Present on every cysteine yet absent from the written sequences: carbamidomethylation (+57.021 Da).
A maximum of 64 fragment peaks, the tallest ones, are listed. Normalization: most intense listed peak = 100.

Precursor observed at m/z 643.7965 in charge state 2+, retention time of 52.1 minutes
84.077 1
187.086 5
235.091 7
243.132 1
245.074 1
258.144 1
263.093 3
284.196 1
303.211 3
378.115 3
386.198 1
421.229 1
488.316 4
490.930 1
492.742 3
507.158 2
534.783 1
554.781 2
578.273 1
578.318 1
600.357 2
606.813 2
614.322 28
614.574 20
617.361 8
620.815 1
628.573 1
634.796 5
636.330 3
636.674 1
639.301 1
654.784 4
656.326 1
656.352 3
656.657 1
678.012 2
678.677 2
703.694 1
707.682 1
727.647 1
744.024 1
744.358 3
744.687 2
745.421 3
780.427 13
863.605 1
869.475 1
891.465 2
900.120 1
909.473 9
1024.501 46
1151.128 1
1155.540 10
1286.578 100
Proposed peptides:
  MMDEYETIVR: probable
Mods: none
Chemical formula: C54H87N13O19S2
Calculated mass: 1285.5683 Da
Precursor mass error: +7.9 ppm
Explained intensity: 65%
Backbone bonds with an ion: 6 of 9
Source protein: Glutamate dehydrogenase (CPM_1207, A0A1N5V2F4)
Observed mass: 1285.578 Da
Termini: one end was not made by the enzyme
Order taken from the database: T7-R10
What each peak is: 235.091 (a2), 245.074 (b2-H2O), 263.093 (b2), 378.115 (b3), 488.316 (y4), 507.158 (b4), 578.273 (y9++), 617.361 (y5), 634.796 (precursor-H2O++), 780.427 (y6), 891.465 (y7-H2O), 909.473 (y7), 1024.501 (y8), 1155.540 (y9), 1286.578 (precursor)

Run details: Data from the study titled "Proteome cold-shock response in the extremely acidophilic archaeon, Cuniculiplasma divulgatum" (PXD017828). The sample was sourced from Cuniculiplasma divulgatum. Cells bead-beaten in ammonium bicarbonate with protease inhibitors; RapiGest denaturation, DTT/iodoacetamide, overnight trypsin digestion; glycophosphorylase B standard spiked; nanoACQUITY UPLC with SYNAPT G2-Si label-free quantification. Sample conditions: strain: S5 (JCM 30642T); material: cells; medium: modified DSMZ medium 88. Proteolysis was carried out with trypsin.